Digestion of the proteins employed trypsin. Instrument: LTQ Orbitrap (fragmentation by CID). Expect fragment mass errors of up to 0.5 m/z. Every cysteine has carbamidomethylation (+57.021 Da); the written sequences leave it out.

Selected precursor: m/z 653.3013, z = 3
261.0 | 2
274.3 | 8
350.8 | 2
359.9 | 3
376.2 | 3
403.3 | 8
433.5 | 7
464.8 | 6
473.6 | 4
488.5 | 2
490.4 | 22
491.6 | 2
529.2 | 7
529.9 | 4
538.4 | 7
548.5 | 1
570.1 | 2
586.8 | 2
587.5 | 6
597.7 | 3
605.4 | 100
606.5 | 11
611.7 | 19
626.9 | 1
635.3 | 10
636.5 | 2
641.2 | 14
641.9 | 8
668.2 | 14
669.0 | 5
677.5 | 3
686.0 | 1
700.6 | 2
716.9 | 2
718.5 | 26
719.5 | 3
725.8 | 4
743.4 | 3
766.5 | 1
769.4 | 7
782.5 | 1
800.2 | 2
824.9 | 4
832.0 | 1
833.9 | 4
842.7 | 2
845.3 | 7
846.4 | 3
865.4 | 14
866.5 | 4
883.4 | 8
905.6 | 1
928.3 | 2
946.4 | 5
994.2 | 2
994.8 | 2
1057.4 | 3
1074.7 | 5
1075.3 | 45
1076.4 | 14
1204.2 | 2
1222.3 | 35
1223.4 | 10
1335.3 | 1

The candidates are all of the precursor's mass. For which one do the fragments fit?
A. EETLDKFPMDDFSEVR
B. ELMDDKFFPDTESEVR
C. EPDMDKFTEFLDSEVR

C: EPDMDKFTEFLDSEVR. How many b and y ions match? 11 for A, 5 for B and 15 for C.

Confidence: 0.99
Marked peaks:
mz,ion
274.3,y2
359.9,y6(2+)
403.3,y3
433.5,y7(2+)
490.4,y4
538.4,b9-H2O(2+)
587.5,y5-H2O
605.4,y5
606.5,y5 iso1
718.5,y6
719.5,y6 iso1
769.4,b13-H2O(2+)
865.4,y7